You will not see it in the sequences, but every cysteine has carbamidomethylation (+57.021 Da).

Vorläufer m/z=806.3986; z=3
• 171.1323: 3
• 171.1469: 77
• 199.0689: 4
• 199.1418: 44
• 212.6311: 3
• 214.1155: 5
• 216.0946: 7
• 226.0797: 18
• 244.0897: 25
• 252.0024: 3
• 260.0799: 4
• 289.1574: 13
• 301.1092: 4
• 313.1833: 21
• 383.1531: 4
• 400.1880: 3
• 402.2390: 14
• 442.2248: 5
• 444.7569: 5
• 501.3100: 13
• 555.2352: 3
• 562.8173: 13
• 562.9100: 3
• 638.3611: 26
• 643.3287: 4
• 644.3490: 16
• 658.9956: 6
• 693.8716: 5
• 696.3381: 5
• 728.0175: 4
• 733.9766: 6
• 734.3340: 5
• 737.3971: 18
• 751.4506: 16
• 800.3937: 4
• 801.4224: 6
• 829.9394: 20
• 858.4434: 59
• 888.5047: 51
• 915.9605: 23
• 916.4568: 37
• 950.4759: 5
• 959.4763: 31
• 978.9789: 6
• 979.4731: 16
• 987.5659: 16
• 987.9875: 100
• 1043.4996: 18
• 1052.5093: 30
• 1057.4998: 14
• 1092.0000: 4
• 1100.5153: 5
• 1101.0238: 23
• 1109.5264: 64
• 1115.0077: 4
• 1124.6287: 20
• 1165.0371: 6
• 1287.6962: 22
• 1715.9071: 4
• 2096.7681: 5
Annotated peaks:
mz,ion
289.1574,y3
402.2390,y4
501.3100,y5
638.3611,y6
751.4506,y7
888.5047,y8
444.7569,y8^2
987.5659,y9
1124.6287,y10
562.8173,y10^2
1287.6962,y11
644.3490,y11^2
737.3971,y13^2
801.4224,y14^2
829.9394,y15^2
1715.9071,y16
858.4434,y16^2
915.9605,y17^2
959.4763,y18^2
987.9875,y19^2
1052.5093,y20^2
1109.5264,y21^2
199.1418,b2
313.1833,b3
442.2248,b4
950.4759,y18-H2O^2
978.9789,y19-H2O^2
979.4731,y19-NH3^2
1043.4996,y20-H2O^2
1100.5153,y21-H2O^2
1101.0238,y21-NH3^2
171.1469,a2
800.3937,p-NH3^3
214.1155,int(VN)
216.0946,int(QS)
226.0797,int(NE-H2O)
244.0897,int(NE)
301.1092,int(NEG)
916.4568,y17^2 M+1
Top candidate: VVNEGSDGGQSVYHVHLHVLGGR with an M+1 precursor
Estimated probability: 0.90
Next best: nothing close
PTMs: none
Formula: C104H162N34O33
Calculated monoisotopic mass: 2415.2044 Da
Explained intensity: 90%
Bond coverage: 18 of 22
Protein match: Adenosine 5'-monophosphoramidase HINT1 (HINT1, P49773)
Taxon: Homo sapiens
Precursor neutral mass: 2416.174 Da (M+1 peak)

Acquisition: Sample source (organism): Homo sapiens. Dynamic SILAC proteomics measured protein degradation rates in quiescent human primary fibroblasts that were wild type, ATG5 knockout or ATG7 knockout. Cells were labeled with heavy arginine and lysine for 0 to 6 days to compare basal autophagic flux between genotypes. Recorded for this sample: strain: HCA2-hTert; material: primary fibroblasts; genotype: wild type; treatment: heavy SILAC labeling (13C6 Arg, 13C6 Lys); time: 4 days of labeling; medium: SILAC MEM with 15% dialyzed FBS; setting: confluent quiescent culture; fraction: 5. MS/MS fragmentation: HCD.